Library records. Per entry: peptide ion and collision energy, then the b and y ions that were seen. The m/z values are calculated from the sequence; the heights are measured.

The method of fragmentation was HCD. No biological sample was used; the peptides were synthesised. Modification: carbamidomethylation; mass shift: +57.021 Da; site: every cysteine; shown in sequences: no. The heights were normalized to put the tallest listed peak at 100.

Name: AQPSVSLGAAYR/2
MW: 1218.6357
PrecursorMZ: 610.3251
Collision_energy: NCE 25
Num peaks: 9
200.10 25 b2
480.26 1 y4
510.78 100 y10 2+
537.28 8 y5
650.36 3 y6
737.39 12 y7
836.46 4 y8
923.49 4 y9
1020.55 65 y10

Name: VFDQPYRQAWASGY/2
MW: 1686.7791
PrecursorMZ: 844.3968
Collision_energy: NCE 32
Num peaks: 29
182.08 100 y1
239.10 76 y2
247.14 52 b2
326.13 41 y3
362.17 28 b3
397.17 14 y4
490.23 11 b4
517.76 6 b8 2+
553.27 10 b9 2+
583.25 5 y5
587.28 4 b5
646.31 12 b10 2+
681.83 23 b11 2+
725.35 4 b12 2+
750.35 3 b6
753.86 7 b13 2+
906.45 11 b7
938.45 12 y8
1034.51 12 b8
1101.51 9 y9
1105.54 61 b9
1198.56 88 y10
1291.62 44 b10
1326.62 11 y11
1362.66 33 b11
1441.65 20 y12
1449.69 6 b12
1506.71 4 b13
1588.72 3 y13

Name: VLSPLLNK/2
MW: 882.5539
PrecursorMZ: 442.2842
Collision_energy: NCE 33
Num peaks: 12
147.11 32 y1
213.16 52 b2
244.17 11 y4 2+
261.16 46 y2
292.69 24 y5 2+
300.19 8 b3
336.21 5 y6 2+
374.24 38 y3
487.32 18 y4
584.38 55 y5
671.41 100 y6
784.49 22 y7

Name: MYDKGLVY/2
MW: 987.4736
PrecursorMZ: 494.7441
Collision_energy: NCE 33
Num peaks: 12
182.08 100 y1
281.15 15 y2
295.11 10 b2
410.14 9 b3
451.26 5 y4
538.23 6 b4
579.35 8 y5
595.25 15 b5
694.38 20 y6
708.34 40 b6
807.41 12 b7
857.44 16 y7

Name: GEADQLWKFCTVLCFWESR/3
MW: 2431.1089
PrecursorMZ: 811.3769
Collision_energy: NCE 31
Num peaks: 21
175.12 19 y1
187.07 46 b2
258.11 9 b3
262.15 33 y2
373.14 10 b4
391.19 16 y3
442.69 8 y6 2+
577.27 40 y4
614.28 19 b6
724.34 53 y5
800.36 10 b7
816.89 14 y12 2+
884.37 100 y6
909.93 11 y13 2+
966.47 4 y14 2+
997.46 86 y7
1075.52 9 b9
1096.52 21 y8
1197.57 24 y9
1357.60 15 y10
1504.67 14 y11

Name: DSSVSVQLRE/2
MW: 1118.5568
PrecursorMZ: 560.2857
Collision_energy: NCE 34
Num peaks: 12
148.06 11 y1
203.07 14 b2
290.10 10 b3
304.16 11 y2
389.17 2 b4
417.25 13 y3
476.20 2 b5
545.30 30 y4
644.37 22 y5
731.40 100 y6
830.47 16 y7
917.51 12 y8

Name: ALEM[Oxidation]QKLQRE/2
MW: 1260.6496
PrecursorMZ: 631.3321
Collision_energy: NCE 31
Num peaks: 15
148.06 10 y1
185.13 48 b2
304.16 33 y2
314.17 24 b3
432.22 43 y3
461.21 14 b4
474.75 86 y7 2+
539.27 100 y8 2+
545.30 86 y4
557.81 33 b9 2+
595.81 29 y9 2+
673.40 43 y5
801.46 48 y6
948.49 29 y7
1077.54 29 y8

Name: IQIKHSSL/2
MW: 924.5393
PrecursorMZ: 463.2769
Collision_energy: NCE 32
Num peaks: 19
110.07 15 imm H
132.10 19 y1
219.13 22 y2
242.15 86 b2
306.17 5 y3
310.70 3 b5 2+
342.71 3 y6 2+
354.21 6 b6 2+
355.23 7 b3
397.73 63 b7 2+
406.73 27 y7 2+
443.22 86 y4
483.33 2 b4
571.32 58 y5
620.39 4 b5
684.40 100 y6
707.42 9 b6
794.45 23 b7
812.46 35 y7